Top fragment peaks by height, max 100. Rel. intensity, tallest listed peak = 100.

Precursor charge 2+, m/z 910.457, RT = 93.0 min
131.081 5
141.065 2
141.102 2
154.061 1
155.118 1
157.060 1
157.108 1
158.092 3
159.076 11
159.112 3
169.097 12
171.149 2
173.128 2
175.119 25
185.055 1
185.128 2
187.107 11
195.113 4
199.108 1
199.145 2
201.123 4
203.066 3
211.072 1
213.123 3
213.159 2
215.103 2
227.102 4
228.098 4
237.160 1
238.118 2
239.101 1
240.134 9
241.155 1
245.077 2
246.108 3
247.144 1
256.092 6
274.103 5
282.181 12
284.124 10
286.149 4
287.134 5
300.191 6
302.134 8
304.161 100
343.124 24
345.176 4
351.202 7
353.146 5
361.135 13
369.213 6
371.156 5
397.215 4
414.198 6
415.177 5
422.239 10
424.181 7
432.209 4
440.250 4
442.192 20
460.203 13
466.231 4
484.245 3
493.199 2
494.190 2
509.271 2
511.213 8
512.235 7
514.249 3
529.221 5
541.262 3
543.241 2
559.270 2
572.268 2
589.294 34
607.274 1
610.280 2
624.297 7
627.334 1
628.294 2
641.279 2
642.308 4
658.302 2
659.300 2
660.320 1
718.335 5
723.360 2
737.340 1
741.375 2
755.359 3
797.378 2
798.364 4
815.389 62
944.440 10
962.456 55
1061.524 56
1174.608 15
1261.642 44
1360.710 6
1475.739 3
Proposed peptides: {"VSASDVSIVFPEGLDER": "very high, 99%"}
Monoisotopic mass: 1818.9000 Da
Intensity explained: 79%
Protein match: Phosphate acetyltransferase (pta, A0A0B6AW92)
Location: 12-28
Species: Priestia megaterium
Precursor neutral mass: 1818.899 Da
Assignments: 304.161 y2, 815.389 y7, 1061.524 y9, 962.456 y8, 1261.642 y11, 589.294 y5, 175.119 y1, 442.192 b5-H2O, 1174.608 y10, 361.135 int(SASD), 460.203 b5, 169.097 b2-H2O, 282.181 int(VSI-H2O), 187.107 b2, 159.076 int(SA), 944.440 y8-H2O, 284.124 int(PEG), 240.134 b3-H2O, 302.134 int(SDV), 512.235 int(PEGLD), 1360.710 y12, 300.191 int(VSI), 256.092 int(ASD-H2O), 274.103 int(ASD), 131.081 int(SA-CO), 718.335 y6, 287.134 y2-NH3, 286.149 y2-H2O, 345.176 b4, 227.102 int(PE), 798.364 y7-NH3, 201.123 int(SI), 228.098 int(SAS-H2O), 432.209 a5, 158.092 y1-NH3, 541.262 b6-H2O, 159.112 a2, 203.066 int(SD), 1475.739 y13, 246.108 int(SAS), 173.128 int(SI-CO), 559.270 b6, 213.159 int(IV), 215.103 int(DV), 141.065 int(SA-H2O), 628.294 b7-H2O, 572.268 y5-NH3, 641.279 int(PEGLDE), 797.378 y7-H2O, 741.375 b8-H2O, 245.077 int(DE), 157.108 y1-H2O, 199.108 int(PE-CO), 185.055 int(SD-H2O), 247.144 int(VF)

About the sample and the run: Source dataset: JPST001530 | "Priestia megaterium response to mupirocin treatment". Sampled organism(s): Priestia megaterium NBRC 15308 = ATCC 14581. Sample details: strain: NBRC 15308 (ATCC 14581). The proteins had been digested by trypsin. Spectra from Q Exactive.